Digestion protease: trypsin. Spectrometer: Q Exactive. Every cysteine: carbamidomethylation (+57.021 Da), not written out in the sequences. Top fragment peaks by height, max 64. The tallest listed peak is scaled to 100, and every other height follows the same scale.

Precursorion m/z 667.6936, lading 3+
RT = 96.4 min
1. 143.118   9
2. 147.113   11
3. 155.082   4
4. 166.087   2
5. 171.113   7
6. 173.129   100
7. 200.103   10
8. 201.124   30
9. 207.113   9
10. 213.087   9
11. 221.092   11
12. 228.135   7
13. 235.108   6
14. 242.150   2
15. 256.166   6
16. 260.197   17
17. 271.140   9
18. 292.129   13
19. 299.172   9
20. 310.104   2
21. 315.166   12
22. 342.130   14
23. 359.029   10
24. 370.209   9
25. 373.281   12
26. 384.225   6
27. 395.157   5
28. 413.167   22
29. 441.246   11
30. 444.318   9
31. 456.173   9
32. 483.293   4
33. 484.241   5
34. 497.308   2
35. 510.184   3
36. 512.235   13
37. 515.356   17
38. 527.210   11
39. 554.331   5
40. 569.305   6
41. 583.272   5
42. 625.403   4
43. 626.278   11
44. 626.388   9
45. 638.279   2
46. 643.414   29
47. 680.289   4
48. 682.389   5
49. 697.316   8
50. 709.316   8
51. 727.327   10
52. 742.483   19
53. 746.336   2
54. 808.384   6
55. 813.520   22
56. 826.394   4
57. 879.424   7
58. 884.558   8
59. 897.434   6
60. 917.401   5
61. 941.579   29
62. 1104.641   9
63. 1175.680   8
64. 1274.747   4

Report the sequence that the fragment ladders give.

The precursor has m/z 667.6936 and charge 3+, which gives a neutral mass of 2000.059 Da.

For the y series, read from the C-terminus and start from water plus a proton (19.018):
y1 147.113: +128.095 = K
y2 260.197: +113.084 = L/I
y3 373.281: +113.084 = L/I
y4 444.318: +71.037 = A
y5 515.356: +71.038 = A
y6 643.414: +128.058 = Q
y7 742.483: +99.069 = V
y8 813.520: +71.037 = A
y9 884.558: +71.038 = A
y10 941.579: +57.021 = G
y11 1104.641: +163.062 = Y
y12 1175.680: +71.039 = A
y13 1274.747: +99.067 = V
End of the y ladder to MH+: 726.32 = residues left unassigned

From a start of one proton (1.007), the b ions read from the N-terminal end:
b2 201.124: +200.117 = a gap that may be L/I + S, or T + V (this step gives no order)
b3 315.166: +114.042 = N
b? 727.327: +412.161 = residues left unassigned
b? 826.394: +99.067 = V
b? 897.434: +71.040 = A

Together the steps give [200.117 Da]N[412.161 Da]VAYGAAVQAALLK, with each open stretch written as its mass. L is written for L/I.

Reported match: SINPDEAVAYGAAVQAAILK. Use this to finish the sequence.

200.117 = SI (calculated 200.116)
412.161 = PDEA (calculated 412.159)
Whole peptide: calculated 2000.058 Da, measured 2000.059.

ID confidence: firm, 99%
Identified fragments: 143.118 int AV-CO, 147.113 y1, 171.113 int AV, 173.129 a2, 200.103 int QA, 201.124 b2, 207.113 int AY-CO, 213.087 int PD, 221.092 int YG, 228.135 int IN, 235.108 int AY, 242.150 int AVA, 256.166 int AAI, 260.197 y2, 271.140 int QAA, 292.129 int AYG, 299.172 int AVQ, 315.166 b3, 342.130 int PDE, 370.209 int AAVQ, 373.281 y3, 384.225 int QAAI, 413.167 int PDEA, 444.318 y4, 456.173 int NPDE, 512.235 int PDEAV, 515.356 y5, 583.272 int PDEAVA, 626.388 y6-NH3, 638.279 b6-H2O, 643.414 y6, 709.316 b7-H2O, 727.327 b7, 742.483 y7, 808.384 b8-H2O, 813.520 y8, 826.394 b8, 879.424 b9-H2O, 884.558 y9, 897.434 b9, 941.579 y10, 1104.641 y11, 1175.680 y12, 1274.747 y13